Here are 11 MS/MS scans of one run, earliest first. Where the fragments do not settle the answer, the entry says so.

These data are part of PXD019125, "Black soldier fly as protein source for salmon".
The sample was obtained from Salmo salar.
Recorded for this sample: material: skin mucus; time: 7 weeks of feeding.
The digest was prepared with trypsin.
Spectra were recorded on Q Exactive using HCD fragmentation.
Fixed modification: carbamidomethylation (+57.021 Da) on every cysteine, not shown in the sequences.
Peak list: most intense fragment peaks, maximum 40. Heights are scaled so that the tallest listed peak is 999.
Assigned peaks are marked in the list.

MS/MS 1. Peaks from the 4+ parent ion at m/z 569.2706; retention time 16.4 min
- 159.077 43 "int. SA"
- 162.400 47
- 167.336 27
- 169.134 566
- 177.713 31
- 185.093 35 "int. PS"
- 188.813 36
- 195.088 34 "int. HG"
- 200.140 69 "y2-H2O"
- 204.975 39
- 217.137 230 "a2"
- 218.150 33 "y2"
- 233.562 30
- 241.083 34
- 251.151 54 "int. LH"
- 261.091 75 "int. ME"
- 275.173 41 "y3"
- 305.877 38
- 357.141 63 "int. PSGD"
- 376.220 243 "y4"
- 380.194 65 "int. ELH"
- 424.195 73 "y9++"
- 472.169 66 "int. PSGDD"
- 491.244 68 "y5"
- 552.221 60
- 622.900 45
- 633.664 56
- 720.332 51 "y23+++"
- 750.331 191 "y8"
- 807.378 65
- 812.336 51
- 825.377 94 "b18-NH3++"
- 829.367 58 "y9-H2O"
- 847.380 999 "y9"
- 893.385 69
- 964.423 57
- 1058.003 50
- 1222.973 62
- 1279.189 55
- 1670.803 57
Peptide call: LMELHGEGGGSSAAKPSGDDTGAK via the M+2 peak (0.90)
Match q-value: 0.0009; Organism: Salmo salar

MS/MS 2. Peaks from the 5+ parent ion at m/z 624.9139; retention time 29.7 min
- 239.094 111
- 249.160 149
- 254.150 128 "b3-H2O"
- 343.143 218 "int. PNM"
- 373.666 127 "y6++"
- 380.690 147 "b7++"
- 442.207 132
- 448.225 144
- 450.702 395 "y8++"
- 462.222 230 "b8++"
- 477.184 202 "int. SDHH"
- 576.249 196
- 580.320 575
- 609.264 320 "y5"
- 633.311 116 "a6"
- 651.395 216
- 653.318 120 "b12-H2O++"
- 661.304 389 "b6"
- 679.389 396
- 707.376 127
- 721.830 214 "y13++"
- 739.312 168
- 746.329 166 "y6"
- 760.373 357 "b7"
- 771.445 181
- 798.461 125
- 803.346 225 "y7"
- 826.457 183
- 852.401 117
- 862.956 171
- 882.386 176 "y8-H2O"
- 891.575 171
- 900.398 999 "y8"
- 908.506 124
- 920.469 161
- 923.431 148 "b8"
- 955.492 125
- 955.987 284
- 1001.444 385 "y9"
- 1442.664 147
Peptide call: ALSDHHVYLEGTLLKPNMVTPGHSCSQK via the M+1 peak (0.90)
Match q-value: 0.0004; Organism: Salmo salar

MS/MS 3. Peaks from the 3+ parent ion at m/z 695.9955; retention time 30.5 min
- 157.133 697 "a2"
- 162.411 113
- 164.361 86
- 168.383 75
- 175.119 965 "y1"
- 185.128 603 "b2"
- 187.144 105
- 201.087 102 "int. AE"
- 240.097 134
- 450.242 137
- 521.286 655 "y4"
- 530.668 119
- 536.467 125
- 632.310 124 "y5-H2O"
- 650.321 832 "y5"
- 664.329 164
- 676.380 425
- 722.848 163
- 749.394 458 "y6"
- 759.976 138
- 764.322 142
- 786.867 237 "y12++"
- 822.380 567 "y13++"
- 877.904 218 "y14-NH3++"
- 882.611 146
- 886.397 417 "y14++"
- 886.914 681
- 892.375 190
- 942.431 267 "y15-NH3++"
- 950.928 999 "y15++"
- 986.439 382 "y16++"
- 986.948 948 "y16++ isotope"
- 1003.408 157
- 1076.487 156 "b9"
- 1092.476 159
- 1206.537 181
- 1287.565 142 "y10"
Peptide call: LAEQAERYDEMVESMKR via the M+1 peak (0.99)
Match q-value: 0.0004

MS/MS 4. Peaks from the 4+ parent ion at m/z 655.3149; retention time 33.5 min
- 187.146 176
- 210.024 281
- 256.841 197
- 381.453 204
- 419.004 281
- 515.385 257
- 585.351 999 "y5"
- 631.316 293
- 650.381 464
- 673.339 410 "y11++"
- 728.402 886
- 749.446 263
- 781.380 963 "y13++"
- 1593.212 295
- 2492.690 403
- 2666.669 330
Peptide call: AHFEQWGSLTDCVVMRDPANKR via the M+1 peak (0.60)

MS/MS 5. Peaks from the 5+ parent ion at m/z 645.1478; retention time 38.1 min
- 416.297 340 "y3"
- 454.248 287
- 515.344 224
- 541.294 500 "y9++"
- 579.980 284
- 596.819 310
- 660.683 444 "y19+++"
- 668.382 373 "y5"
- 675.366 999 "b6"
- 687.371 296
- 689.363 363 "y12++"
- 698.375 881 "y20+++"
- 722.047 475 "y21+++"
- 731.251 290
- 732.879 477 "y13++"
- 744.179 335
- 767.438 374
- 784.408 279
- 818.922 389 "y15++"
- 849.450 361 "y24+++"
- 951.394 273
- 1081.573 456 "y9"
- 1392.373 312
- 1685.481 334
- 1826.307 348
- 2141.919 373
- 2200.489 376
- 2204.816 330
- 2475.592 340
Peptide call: VVLAYEPVWAIGTGKTASPAQAQDVHDKLR via the M+1 peak (0.90)
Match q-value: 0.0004

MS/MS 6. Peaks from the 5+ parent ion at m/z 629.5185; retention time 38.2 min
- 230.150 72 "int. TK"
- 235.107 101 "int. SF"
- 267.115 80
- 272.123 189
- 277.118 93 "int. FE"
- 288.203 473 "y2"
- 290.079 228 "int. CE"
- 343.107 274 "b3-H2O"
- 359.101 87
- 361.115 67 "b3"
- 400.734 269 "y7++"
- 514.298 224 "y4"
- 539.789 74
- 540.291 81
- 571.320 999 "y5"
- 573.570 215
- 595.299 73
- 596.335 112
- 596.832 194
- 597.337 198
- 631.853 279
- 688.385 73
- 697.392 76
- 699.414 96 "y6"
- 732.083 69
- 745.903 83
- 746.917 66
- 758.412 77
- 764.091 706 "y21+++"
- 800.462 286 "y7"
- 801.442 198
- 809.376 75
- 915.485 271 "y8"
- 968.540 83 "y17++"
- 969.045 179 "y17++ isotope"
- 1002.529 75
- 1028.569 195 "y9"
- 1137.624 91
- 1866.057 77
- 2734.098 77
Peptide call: EACESFEPGSIHYRPVAIALDTKGPEIR via the M+1 peak (0.90)
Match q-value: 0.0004

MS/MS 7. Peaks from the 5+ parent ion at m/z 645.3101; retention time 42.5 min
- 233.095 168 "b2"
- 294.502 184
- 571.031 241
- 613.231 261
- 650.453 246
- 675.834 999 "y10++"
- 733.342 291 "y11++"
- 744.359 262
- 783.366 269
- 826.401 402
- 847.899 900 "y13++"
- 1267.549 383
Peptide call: TMLVTHMQDLQEVTQDLHYENFRSER via the M+2 peak (0.60)

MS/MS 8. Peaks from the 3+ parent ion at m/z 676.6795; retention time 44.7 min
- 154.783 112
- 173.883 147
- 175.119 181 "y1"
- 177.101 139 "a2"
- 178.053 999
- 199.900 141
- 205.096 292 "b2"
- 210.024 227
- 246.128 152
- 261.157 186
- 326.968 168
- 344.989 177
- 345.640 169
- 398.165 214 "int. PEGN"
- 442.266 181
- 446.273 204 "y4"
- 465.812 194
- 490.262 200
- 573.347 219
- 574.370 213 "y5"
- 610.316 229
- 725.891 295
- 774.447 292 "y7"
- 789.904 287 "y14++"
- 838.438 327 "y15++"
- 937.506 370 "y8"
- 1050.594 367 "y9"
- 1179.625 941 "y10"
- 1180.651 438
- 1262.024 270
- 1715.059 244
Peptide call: FGFPEGNVELYAEKVATR via the M+1 peak (0.99)
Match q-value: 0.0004

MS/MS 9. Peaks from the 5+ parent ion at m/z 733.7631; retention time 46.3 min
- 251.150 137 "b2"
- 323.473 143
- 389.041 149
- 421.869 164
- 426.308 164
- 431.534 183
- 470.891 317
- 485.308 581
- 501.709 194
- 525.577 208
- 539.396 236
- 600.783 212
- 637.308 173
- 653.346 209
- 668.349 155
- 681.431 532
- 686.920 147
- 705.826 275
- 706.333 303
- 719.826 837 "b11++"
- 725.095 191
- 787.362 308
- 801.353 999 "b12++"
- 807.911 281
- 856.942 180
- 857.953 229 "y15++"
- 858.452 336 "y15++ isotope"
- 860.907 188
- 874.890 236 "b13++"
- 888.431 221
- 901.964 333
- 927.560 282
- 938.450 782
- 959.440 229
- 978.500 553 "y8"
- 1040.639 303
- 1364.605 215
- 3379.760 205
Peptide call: HIVDNRVHCCFYFISPFGHGLKPLDVEFMK via the M+2 peak (0.60)

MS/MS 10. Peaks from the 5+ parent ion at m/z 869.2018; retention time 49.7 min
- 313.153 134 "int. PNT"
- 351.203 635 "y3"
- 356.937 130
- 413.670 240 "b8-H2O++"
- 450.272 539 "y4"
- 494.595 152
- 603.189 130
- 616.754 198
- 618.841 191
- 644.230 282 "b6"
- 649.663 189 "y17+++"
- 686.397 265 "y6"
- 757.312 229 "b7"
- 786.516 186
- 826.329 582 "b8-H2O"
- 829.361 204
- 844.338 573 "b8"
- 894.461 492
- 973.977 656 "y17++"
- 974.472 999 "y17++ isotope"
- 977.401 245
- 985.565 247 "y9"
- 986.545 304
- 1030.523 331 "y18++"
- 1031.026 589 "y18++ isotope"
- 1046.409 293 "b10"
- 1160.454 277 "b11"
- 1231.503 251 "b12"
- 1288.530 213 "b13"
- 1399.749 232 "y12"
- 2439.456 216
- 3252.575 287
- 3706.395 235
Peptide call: HTGMGCLSMANAGPNTN(deam)GSQFFICTANTDWLNGKHVVFGK via the M+1 peak (0.40) / HTGMGCLSMANAGPNTNGSQFFICTAN(deam)TDWLNGKHVVFGK via the M+1 peak (0.20) / HTGMGCLSMANAGPNTNGSQFFICTANTDWLN(deam)GKHVVFGK via the M+1 peak (0.15) / HTGMGCLSMANAGPN(deam)TNGSQFFICTANTDWLNGKHVVFGK via the M+1 peak (0.05)

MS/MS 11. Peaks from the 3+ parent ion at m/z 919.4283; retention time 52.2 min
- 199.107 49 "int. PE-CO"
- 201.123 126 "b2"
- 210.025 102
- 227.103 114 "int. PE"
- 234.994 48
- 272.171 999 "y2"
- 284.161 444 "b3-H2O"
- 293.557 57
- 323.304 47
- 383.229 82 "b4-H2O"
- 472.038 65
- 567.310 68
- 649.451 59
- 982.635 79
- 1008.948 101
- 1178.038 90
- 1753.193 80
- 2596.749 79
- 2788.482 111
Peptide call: SLTVPELTQQMFDAKNMMAACDPR via the M+2 peak (0.55)